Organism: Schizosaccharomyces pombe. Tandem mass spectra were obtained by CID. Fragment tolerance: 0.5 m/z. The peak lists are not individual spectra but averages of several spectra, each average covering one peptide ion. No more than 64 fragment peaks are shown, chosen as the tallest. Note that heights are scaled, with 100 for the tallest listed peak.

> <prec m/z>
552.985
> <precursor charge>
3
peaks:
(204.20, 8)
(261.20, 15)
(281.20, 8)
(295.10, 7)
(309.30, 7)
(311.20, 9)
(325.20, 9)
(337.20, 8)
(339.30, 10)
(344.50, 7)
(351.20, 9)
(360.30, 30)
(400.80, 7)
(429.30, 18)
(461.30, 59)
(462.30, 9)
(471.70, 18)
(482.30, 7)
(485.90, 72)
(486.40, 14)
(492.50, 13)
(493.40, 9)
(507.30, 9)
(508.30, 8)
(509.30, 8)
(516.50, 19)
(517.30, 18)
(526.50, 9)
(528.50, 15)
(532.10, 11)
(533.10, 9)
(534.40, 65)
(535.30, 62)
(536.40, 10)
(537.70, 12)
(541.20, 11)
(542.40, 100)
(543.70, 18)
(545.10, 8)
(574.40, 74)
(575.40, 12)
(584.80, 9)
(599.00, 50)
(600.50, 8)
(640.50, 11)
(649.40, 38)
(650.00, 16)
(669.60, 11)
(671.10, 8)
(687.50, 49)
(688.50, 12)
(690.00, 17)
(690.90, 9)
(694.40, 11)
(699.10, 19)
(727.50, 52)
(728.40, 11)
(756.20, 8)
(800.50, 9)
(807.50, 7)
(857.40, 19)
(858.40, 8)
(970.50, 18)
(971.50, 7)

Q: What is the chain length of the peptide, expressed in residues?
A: 15 residues long.

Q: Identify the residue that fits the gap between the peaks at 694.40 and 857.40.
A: Gap: 163.00 | Match: tyrosine (Y) | Residue mass: 163.06

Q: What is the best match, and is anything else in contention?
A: M[Oxidation]KYLAAYLLLTVGGK
Confidence: very high, 99%

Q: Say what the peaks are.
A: 204.20 (y2) | 261.20 (y3) | 344.50 (y7^2) | 360.30 (y4) | 400.80 (y8^2) | 429.30 (b7^2) | 461.30 (y5) | 462.30 (y5 13C) | 482.30 (y9^2) | 485.90 (b8^2) | 542.40 (b9^2) | 574.40 (y6) | 575.40 (y6 13C) | 599.00 (b10^2) | 640.50 (b11-18^2) | 649.40 (b11^2) | 687.50 (y7) | 688.50 (y7 13C) | 690.00 (b12-18^2) | 694.40 (b6) | 699.10 (b12^2) | 727.50 (b13^2) | 756.20 (b14^2) | 800.50 (y8) | 857.40 (b7) | 858.40 (b7 13C) | 970.50 (b8) | 971.50 (b8 13C)

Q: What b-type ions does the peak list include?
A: b6, b7, b8, b9, b10, b11, b12, b13 and b14.

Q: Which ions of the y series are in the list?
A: y2, y3, y4, y5, y6, y7, y8 and y9.

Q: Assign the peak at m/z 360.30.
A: m/z 360.30 is due to y4, that is, the last 4 residues (VGGK), charge 1+.